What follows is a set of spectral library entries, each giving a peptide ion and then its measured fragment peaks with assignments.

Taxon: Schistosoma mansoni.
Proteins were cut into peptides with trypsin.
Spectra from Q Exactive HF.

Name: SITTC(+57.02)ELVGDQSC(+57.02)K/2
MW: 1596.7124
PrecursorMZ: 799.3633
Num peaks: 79
112.597 1
120.081 1
126.699 1
127.404 1
129.102 8 y1-H2O
130.086 6 y1-NH3
132.599 1
133.042 8 imm. C(cam)
136.075 3
146.974 1
147.066 2
147.112 6 y1
157.097 3 internal VG
170.563 1
173.128 40 a2
174.645 1
175.107 3 internal TT-CO
175.119 2
185.092 9 internal TT-H2O
200.177 2
201.123 17 b2
203.102 3 internal TT
216.097 2 internal QS
252.602 1
254.112 2
256.165 1
262.085 4 internal TC(+57.02)
263.924 1
284.161 6 b3-H2O
288.259 2
290.080 9 internal C(+57.02)E
297.400 2
301.114 2 internal GDQ
302.098 3
302.171 4 b3
307.143 13 y2
345.121 2
367.198 4
385.207 6 b4-H2O
391.128 3 internal TC(+57.02)E
394.174 16 y3
395.910 2
400.148 2
402.189 3
402.306 2
402.333 3
403.163 12 internal C(+57.02)EL
443.162 1
469.419 2
475.283 2
492.174 4 internal TTC(+57.02)E
504.219 5 y4-H2O
505.208 11 y4-NH3
522.233 16 y4
569.237 2
583.274 2
587.247 3
637.259 7 y5
643.306 13
694.281 100 y6
704.105 2
736.134 2
746.341 3
793.348 70 y7
869.509 2
906.434 30 y8
954.087 3
1017.465 5 y9-H2O
1035.473 19 y9
1133.333 3
1178.482 5 y10-NH3
1195.507 22 y10
1220.558 3
1296.557 21 y11
1397.596 15 y12
1516.676 3
1608.777 6
1609.112 9
1609.328 6
Estimated probability: 0.99